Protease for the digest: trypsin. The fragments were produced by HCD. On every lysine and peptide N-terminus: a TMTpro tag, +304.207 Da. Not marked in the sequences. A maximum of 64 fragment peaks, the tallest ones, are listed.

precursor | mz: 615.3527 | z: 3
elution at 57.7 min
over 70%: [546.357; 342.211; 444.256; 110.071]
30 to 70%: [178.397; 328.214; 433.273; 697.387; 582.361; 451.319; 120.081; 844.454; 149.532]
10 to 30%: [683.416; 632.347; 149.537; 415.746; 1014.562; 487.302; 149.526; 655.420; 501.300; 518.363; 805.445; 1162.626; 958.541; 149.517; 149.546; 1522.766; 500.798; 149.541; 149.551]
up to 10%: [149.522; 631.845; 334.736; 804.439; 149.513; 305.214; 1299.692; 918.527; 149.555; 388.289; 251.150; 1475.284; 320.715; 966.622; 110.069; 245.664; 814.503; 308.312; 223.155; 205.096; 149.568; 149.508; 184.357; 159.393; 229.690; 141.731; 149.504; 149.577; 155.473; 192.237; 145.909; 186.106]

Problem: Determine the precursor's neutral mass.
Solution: Applying (m/z − 1.00728) × 3 yields 1843.036 Da.

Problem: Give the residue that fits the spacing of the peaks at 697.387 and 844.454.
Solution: The spacing comes out at 147.067. That corresponds to phenylalanine (F), residue mass 147.068.

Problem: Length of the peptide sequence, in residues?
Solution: The peptide is 10 residues long.

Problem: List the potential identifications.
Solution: QLHFGLFDMK, 0.99

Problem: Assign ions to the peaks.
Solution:
451.32  y1
582.36  y2
697.39  y3
844.45  y4
1014.56  y6
433.27  b1
546.36  b2
683.42  b3
342.21  b3²⁺
415.75  b4²⁺
444.26  b5²⁺
500.80  b6²⁺
631.85  b8²⁺
518.36  a2
655.42  a3
205.10  internal-FG
223.16  internal-LH-CO
251.15  internal-LH
110.07  imm H
120.08  imm F
305.21  whole tag